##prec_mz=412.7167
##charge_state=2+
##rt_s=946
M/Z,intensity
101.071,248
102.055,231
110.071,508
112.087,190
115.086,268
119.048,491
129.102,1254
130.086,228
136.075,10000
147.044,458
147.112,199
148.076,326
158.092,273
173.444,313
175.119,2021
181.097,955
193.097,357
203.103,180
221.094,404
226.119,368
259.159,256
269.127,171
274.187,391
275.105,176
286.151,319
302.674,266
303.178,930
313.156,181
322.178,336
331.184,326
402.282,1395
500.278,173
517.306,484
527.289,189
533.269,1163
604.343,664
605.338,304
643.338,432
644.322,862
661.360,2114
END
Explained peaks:
136.08: Imm-Y
661.36: y6+
175.12: y1+
402.28: y3+
604.34: y5+
517.31: y4+
221.09: b2+
274.19: y2+
193.10: a2+
322.18: y6-H2O++
331.18: y6++
158.09: y1-NH3+
302.67: y5++
259.16: y4++
112.09: Imm-R-NH3
500.28: y4-NH3+
Proposed peptide: YGSDKVR
Posterior probability: 0.99
Other contenders: none in contention
Calculated monoisotopic mass: 823.4188 Da; Intensity explained: 65%; Cleavages seen: 6 of 6

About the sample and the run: The sample under study is from Mus musculus. Tissue lysed in RIPA buffer, acetone precipitated, reduced and alkylated, separated by SDS-PAGE, each lane cut into 15 slices and digested in-gel with trypsin; nanoLC-MS/MS on Orbitrap Fusion, 30 min C18 gradient, HCD, data-dependent label-free acquisition. Sample details: material: cerebral cortex; treatment: naive (no nerve injury); fraction: 5. Protease: trypsin. Spectra from Orbitrap Fusion, fragmentation method HCD.